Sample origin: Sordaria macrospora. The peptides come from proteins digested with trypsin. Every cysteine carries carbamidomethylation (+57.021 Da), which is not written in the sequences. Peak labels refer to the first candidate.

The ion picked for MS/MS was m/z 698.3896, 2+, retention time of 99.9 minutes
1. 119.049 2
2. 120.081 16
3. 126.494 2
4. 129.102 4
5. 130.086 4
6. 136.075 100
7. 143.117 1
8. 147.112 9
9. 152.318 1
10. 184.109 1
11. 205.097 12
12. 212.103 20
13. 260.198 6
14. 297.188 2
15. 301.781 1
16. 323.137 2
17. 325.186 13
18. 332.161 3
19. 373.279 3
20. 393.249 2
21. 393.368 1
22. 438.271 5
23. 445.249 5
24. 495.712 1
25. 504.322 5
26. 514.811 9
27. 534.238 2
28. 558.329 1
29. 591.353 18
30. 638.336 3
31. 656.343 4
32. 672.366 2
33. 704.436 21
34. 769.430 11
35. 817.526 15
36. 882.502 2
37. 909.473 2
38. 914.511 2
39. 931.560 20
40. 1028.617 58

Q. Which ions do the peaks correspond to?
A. 136.08 [imm(Y)] | 1028.62 [y9] | 704.44 [y6] | 212.10 [internal PN] | 931.56 [y8] | 591.35 [y5] | 120.08 [imm(F)] | 817.53 [y7] | 325.19 [internal PNI] | 205.10 [b2] | 514.81 [y9^2] | 147.11 [y1] | 260.20 [y2] | 445.25 [internal ILSM] | 504.32 [y4] | 438.27 [internal PNIL] | 130.09 [y1-NH3] | 129.10 [y1-H2O] | 656.34 [internal PNILSM] | 373.28 [y3] | 332.16 [internal LSM] | 184.11 [internal PN-CO]

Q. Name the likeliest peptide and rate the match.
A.
  FGYPNILSMLIK	0.99

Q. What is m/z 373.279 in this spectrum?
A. The signal at m/z 373.279 corresponds to y3, namely the last 3 residues (LIK), charge 1+.

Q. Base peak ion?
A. m/z 136.075 corresponds to imm(Y), i.e. the immonium ion of tyrosine.

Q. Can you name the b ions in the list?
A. b2.